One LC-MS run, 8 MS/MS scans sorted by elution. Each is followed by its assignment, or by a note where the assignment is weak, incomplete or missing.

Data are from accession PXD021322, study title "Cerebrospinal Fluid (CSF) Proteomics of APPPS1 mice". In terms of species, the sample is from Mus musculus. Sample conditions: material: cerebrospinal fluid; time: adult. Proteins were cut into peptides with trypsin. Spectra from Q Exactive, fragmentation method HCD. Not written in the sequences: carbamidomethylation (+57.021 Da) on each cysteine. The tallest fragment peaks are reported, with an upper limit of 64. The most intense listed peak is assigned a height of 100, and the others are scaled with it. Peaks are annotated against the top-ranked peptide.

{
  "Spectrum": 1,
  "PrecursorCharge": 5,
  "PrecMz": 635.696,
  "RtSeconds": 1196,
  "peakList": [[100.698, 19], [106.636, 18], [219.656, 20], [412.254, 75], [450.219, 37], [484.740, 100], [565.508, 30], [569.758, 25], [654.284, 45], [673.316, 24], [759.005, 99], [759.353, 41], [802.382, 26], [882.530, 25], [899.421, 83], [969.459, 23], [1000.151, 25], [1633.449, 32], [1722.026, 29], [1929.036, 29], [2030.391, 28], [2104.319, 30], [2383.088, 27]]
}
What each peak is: 412.254 (y4); 802.382 (y7); 899.421 (y8); 450.219 (y8++); 484.740 (b8++); 759.005 (b19+++)
Ranked matches: {"RGHICKTDPQGKPHCVCQDPETCPPAK isolated at M+1": "55%", "something unlisted": "45%"}

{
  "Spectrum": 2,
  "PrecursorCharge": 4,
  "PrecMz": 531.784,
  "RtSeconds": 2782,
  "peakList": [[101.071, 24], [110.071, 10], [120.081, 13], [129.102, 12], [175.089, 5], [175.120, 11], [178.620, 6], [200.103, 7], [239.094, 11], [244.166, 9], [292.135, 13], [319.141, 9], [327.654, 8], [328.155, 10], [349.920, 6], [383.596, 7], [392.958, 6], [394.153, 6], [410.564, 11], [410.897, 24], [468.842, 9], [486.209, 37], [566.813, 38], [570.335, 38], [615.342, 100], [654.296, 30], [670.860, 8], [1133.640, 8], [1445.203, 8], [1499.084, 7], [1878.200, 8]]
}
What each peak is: 175.120 (y1); 570.335 (y6); 566.813 (y11++); 615.342 (y12++); 410.564 (y12+++); 486.209 (b4); 292.135 (b5++); 654.296 (b6); 327.654 (b6++); 670.860 (y13-NH3++); 319.141 (b6-NH3++); 101.071 (immonium Q); 110.071 (immonium H); 120.081 (immonium F)
Ranked matches: {"FHSNPALQPPAEHKPGLGAR": "90%"}

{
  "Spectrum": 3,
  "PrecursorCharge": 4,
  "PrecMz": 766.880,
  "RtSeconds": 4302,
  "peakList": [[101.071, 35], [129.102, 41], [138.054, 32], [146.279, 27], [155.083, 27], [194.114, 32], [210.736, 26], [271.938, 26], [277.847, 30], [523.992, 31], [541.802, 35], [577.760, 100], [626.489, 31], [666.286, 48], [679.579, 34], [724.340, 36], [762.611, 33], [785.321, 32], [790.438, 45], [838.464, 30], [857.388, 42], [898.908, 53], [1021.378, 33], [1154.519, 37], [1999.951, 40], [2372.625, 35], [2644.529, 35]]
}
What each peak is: 857.388 (y8); 1154.519 (y11); 577.760 (y11++); 898.908 (y18++); 790.438 (b16++); 101.071 (immonium Q)
Ranked matches: {"LGPLKEEKADSVAGAIQSDPAEGSQESHGR isolated at M+1": "60%", "something unlisted": "40%"}

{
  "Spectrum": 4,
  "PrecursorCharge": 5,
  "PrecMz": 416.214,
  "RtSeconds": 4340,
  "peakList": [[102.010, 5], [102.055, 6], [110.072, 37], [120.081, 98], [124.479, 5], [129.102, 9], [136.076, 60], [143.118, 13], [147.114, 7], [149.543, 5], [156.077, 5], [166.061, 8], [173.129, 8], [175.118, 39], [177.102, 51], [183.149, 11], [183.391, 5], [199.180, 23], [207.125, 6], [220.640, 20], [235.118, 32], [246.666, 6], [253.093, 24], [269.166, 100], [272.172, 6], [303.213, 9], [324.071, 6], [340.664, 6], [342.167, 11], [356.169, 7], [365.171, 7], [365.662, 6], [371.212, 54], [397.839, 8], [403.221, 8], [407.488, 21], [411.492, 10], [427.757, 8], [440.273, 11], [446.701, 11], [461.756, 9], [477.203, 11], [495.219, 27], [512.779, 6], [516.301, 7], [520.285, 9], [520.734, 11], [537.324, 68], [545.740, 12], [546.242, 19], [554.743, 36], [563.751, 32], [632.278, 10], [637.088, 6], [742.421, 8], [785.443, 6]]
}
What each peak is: 175.118 (y1); 303.213 (y2); 440.273 (y3); 220.640 (y3++); 537.324 (y4); 269.166 (y4++); 371.212 (y6++); 427.757 (y7++); 495.219 (b4); 365.171 (b6++); 446.701 (b7++); 563.751 (b9++); 554.743 (b9-H2O++); 102.055 (a1); 207.125 (internal-PH-CO); 235.118 (internal-PH); 253.093 (internal-HD); 632.278 (internal-PHYFS); 110.072 (immonium H); 120.081 (immonium F); 136.076 (immonium Y)
Ranked matches: {"ELHDPHYFSPIGFPHKR": "99%"}

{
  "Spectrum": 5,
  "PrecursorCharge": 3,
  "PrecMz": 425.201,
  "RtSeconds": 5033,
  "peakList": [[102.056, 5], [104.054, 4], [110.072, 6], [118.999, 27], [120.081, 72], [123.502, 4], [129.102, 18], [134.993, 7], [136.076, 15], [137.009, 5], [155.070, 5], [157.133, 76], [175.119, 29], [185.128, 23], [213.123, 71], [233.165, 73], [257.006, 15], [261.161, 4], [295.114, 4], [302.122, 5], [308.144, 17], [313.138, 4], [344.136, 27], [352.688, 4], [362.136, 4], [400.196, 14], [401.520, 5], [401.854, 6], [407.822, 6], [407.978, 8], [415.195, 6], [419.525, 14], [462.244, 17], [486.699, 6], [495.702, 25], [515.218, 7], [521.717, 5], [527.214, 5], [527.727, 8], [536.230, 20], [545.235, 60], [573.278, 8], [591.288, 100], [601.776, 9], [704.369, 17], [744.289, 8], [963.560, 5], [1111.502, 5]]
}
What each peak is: 175.119 (y1); 495.702 (y8++); 545.235 (y9++); 601.776 (y10++); 401.520 (y10+++); 185.128 (b2); 744.289 (b7); 400.196 (y3-NH3); 362.136 (y6-NH3++); 486.699 (y8-H2O++); 536.230 (y9-H2O++); 157.133 (a2); 419.525 (precursor-NH3+++); 136.076 (immonium Y); 401.854 (y10+++ isotope)
Ranked matches: {"ALVSYDGLNQR and a calcium ion in place of two protons (+37.947 Da), position not fixed by the fragments": "90%"}

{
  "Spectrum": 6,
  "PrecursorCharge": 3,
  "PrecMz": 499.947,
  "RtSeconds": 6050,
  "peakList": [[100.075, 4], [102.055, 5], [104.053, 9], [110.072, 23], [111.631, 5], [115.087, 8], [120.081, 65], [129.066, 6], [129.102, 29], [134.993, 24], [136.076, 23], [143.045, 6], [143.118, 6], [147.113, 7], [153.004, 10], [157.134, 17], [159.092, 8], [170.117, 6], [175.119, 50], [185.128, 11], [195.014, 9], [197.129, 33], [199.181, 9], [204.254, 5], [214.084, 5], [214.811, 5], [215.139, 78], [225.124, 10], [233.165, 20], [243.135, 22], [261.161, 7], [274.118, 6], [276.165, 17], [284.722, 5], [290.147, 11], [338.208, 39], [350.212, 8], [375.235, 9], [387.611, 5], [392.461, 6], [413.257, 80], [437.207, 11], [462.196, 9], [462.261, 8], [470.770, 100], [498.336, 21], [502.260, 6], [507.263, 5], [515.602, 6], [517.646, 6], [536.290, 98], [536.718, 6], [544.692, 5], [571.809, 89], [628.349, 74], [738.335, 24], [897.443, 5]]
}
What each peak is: 175.119 (y1); 498.336 (y4); 413.257 (y7++); 470.770 (y8++); 536.290 (y9++); 571.809 (y10++); 628.349 (y11++); 243.135 (b2); 462.261 (y8-NH3++); 225.124 (b2-H2O); 338.208 (b3-H2O); 102.055 (a1); 215.139 (a2); 157.134 (internal-LA-CO); 185.128 (internal-LA); 104.053 (immonium M)
Ranked matches: {"EILAMN(+0.98)GNRPILR": "98%"}

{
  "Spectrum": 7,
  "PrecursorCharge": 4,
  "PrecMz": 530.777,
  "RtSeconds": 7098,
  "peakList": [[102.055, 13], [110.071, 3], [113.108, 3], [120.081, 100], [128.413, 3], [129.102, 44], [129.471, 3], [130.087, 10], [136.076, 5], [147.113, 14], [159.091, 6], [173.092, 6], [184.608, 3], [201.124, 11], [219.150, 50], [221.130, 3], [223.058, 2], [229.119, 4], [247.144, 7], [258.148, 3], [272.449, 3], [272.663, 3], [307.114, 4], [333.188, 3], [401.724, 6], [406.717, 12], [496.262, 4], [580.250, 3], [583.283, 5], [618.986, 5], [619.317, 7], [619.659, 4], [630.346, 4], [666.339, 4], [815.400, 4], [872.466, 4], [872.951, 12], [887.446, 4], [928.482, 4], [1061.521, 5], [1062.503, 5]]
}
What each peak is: 147.113 (y1); 333.188 (y2); 496.262 (y3); 583.283 (y4); 406.717 (y6++); 872.466 (y14++); 247.144 (b2); 129.102 (y1-H2O); 130.087 (y1-NH3); 928.482 (y15-NH3++); 1061.521 (b9-H2O); 219.150 (a2); 201.124 (internal-VE-CO); 229.119 (internal-VE); 102.055 (immonium E); 120.081 (immonium F); 136.076 (immonium Y); 159.091 (immonium W)
Ranked matches: {"FVEGVYRVELDTKSYWK isolated at M+1": "90%"}

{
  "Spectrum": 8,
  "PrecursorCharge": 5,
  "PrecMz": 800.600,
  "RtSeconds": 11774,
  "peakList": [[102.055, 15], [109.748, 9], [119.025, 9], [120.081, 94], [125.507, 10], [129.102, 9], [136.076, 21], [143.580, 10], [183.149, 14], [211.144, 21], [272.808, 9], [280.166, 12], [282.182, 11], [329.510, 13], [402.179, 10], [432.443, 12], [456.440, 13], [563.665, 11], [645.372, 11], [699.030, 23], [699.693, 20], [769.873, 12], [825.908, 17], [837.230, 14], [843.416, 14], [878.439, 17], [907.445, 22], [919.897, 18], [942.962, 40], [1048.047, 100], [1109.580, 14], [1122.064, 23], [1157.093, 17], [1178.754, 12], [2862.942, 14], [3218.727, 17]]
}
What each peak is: 825.908 (y13++); 907.445 (y14++); 942.962 (y15++); 1048.047 (y17++); 699.030 (y17+++); 1157.093 (y19++); 843.416 (b15++); 143.580 (y2-H2O++); 183.149 (internal-PL-CO); 211.144 (internal-PL); 282.182 (internal-PLA); 102.055 (immonium E); 120.081 (immonium F); 136.076 (immonium Y)
Ranked matches: {"IQSHYITSPLSEEEAAFPLAYIMVIHKDFDTFER isolated at M+1": "60%", "something unlisted": "40%"}